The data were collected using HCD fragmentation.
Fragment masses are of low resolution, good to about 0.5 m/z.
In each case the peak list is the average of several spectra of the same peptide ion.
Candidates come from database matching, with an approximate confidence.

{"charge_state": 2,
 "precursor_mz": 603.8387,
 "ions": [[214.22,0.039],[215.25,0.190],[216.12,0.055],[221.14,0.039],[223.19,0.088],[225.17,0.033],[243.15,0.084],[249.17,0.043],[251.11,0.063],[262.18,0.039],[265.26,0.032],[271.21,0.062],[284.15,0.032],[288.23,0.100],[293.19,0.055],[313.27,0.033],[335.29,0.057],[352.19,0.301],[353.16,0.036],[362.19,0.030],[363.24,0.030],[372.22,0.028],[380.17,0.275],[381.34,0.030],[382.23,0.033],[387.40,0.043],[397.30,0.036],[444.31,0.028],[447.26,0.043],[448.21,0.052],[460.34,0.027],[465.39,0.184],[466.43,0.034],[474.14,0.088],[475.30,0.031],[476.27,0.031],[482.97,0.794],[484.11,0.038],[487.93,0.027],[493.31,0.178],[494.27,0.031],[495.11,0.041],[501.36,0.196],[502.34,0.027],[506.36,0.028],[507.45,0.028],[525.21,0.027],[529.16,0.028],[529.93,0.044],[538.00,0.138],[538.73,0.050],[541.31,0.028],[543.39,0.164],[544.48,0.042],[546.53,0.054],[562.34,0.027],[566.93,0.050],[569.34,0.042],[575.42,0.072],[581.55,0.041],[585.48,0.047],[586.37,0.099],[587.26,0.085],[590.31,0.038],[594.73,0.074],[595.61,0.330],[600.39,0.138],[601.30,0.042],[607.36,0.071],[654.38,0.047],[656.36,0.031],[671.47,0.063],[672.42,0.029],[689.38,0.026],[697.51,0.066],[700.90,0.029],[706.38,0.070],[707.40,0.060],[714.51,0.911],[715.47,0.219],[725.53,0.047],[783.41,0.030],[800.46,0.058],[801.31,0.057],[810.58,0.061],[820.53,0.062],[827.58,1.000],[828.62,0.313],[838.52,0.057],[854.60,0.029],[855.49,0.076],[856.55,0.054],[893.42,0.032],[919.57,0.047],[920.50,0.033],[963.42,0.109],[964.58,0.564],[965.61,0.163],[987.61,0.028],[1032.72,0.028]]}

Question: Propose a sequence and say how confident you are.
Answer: GGQHLNVNVLR (0.99)

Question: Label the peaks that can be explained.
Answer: y7 827.58, y6 714.51, y8^2 482.97, y8 964.58, y7+i 828.62, a4 352.19, b4 380.17, y6+i 715.47, y4 501.36, a3 215.25, b5 493.31, y8+i 965.61, y5 600.39, y2 288.23, b3 243.15, b6 607.36, b7 706.38, y2-NH3 271.21, b8 820.53, b9 919.57, y3 387.40, y5+i 601.30, b6-NH3 590.31, b3-H2O 225.17, b9+i 920.50, b5+i 494.27, b5-NH3 476.27, b4-H2O 362.19, b4+i 381.34, y4+i 502.34, b7-NH3 689.38

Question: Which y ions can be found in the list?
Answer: y2, y3, y4, y5, y6, y7 and y8.

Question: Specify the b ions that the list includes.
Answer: b3, b4, b5, b6, b7, b8 and b9.

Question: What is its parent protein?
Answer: Autonomous glycyl radical cofactor (grcA, P68066), residues 69 to 79.